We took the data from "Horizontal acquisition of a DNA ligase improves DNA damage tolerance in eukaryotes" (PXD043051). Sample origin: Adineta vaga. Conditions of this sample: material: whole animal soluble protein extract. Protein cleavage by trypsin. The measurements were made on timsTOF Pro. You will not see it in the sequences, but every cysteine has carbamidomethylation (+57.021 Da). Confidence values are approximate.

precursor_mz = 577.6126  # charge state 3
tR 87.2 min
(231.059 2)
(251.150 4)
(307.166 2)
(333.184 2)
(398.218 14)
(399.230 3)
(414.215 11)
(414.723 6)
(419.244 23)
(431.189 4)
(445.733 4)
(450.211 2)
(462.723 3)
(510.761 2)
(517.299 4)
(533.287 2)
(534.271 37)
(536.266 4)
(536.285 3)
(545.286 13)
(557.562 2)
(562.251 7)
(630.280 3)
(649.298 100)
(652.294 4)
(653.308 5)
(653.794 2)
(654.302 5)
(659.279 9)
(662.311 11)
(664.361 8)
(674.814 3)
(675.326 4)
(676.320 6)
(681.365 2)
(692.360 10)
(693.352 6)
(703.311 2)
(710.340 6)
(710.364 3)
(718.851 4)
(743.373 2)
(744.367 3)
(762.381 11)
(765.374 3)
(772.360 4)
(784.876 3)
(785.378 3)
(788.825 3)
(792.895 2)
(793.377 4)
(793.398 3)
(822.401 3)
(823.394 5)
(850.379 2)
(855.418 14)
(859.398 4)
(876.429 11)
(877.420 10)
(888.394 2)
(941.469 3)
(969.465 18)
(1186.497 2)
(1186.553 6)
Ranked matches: no peptide assigned
Observed mass: 1729.816 Da